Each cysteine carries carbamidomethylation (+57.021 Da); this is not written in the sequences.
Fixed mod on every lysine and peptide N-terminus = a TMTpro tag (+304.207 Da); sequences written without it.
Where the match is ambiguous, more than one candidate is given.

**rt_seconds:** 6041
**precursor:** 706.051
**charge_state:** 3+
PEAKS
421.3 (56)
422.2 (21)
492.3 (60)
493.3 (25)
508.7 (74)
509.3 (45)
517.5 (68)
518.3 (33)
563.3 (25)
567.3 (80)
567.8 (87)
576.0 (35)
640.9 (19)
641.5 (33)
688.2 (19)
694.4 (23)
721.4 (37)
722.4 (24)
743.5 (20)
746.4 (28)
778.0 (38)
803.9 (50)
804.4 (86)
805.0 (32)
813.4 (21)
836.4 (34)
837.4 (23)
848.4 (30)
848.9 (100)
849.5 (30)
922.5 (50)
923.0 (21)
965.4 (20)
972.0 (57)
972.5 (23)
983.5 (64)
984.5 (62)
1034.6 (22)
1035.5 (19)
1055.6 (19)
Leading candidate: IVPEFSGVFDGTAAFVR
Reliability: 99%
Other candidates: none
Modifications: only the fixed ones
Elemental formula: C93[13C]7H151N21[15N]2O27
Calculated mass: 2115.1325 Da
Explained intensity: 53%
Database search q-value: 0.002
Organism: Streptomyces formicae
Cleavage: one end was not made by the enzyme
Residues whose order the peaks leave open: I1-V2, P3-E4, F5-G7, G11-T12
Identified fragments:
421.3	y3
422.2	y3 isotope
492.3	y4
493.3	y4 isotope
517.5	b2
563.3	y5
567.3	b8^2
640.9	b9^2
721.4	y7
743.5	b4
803.9	b13-H2O^2
813.4	b13^2
836.4	y8
837.4	y8 isotope
848.9	b14^2
922.5	b15^2
972.0	b16^2
983.5	y9
1034.6	b7
1035.5	b7 isotope

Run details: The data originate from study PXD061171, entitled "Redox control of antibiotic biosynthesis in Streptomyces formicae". Sampled organism(s): Streptomyces formicae. Sample details: material: whole-cell biomass; medium: SFM agar; time: 5 days growth. The protease used was trypsin. Acquired on Orbitrap Eclipse with CID. Expect fragment mass errors of up to 0.5 m/z.